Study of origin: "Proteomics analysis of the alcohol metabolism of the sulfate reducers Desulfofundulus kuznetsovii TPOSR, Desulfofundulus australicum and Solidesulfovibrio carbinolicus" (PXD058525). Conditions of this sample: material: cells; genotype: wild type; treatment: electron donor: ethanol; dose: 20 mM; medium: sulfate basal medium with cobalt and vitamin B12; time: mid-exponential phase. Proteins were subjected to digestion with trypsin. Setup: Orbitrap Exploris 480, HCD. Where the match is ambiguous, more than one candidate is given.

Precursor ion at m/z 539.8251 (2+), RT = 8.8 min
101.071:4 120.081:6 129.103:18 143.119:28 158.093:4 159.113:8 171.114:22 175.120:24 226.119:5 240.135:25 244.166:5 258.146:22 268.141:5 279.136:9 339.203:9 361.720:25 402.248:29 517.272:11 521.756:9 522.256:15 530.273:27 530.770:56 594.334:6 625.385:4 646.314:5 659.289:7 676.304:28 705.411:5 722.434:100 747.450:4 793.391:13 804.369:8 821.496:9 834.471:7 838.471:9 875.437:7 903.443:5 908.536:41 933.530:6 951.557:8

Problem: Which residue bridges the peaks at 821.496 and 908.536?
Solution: The residue matching the gap of 87.040 is serine (S), residue mass 87.032.

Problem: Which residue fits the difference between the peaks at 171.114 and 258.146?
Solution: Measured gap 87.032 versus residue mass 87.032: a match to serine (S).

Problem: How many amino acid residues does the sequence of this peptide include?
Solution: The peptide has 11 residues.

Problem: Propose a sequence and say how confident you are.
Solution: AVSVPGRPAPK (confident)

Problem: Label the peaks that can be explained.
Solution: 129.103 (y1-H2O), 143.119 (a2), 171.114 (b2), 240.135 (b3-H2O), 244.166 (y2), 258.146 (b3), 339.203 (b4-H2O), 361.720 (y7++), 625.385 (y6), 705.411 (y7-NH3), 722.434 (y7), 821.496 (y8), 908.536 (y9)